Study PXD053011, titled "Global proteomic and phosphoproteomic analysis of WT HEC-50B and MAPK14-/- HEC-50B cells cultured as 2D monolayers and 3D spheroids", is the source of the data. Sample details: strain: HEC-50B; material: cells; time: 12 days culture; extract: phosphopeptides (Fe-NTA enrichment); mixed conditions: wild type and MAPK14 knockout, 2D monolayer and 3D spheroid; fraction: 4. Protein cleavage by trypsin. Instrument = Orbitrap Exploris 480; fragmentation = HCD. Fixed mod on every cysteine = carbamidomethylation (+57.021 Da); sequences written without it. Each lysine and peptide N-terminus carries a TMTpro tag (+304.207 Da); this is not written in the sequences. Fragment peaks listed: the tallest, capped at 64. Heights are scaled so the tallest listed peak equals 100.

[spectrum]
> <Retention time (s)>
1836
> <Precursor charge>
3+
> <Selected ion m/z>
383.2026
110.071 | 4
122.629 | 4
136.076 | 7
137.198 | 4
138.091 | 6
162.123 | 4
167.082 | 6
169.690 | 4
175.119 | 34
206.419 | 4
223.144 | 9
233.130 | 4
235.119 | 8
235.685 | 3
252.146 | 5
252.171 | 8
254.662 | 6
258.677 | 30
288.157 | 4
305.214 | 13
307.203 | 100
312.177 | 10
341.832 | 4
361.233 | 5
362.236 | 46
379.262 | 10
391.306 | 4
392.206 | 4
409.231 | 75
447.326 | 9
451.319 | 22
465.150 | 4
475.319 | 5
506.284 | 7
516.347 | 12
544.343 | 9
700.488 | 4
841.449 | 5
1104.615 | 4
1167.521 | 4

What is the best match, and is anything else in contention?
1) GIS(ph)PPHR 99%

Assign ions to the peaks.
y1	175.119
y2	312.177
y3	409.231
y4	506.284
b1	362.236
b2	475.319
y3-NH3	392.206
y5-H3PO4^2	288.157
b3-H3PO4	544.343
a2	447.326
int PH	235.119
imm(H)	110.071
tag ion	305.214

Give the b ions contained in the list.
b1 and b2.

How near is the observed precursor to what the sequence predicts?
The deviation from the calculated m/z of 383.2030 is -1.0 ppm.